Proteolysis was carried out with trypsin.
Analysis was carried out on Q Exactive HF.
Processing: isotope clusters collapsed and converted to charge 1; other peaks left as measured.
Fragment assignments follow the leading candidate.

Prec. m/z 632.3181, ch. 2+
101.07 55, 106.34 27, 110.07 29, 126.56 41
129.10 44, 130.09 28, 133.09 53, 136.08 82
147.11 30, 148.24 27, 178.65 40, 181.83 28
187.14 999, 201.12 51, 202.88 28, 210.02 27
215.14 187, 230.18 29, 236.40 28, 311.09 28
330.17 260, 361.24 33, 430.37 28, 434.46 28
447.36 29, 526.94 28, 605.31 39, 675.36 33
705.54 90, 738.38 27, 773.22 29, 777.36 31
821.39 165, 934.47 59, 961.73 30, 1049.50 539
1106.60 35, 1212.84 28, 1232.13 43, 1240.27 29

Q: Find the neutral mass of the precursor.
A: Take the m/z, subtract 1.00728, multiply what remains by 2, and you get 1262.622 Da.

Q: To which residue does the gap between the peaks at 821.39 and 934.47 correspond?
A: The gap amounts to 113.08; the matching residue is leucine or isoleucine (L/I) at residue mass 113.08.

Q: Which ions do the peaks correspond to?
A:
y1 147.11
y3 361.24
y5 605.31
y7 821.39
y8 934.47
y9 1049.50
b2 215.14
b3 330.17
y1-H2O 129.10
y1-NH3 130.09
a2 187.14

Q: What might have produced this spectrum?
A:
- TLDLTDDELTK | very high, 99%

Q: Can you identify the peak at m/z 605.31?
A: Identity of m/z 605.31: y5 - the last 5 residues (DELTK), charge 1+.

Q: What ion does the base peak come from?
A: m/z 187.14 = a2; the first 2 residues (TL), charge 1+, minus CO.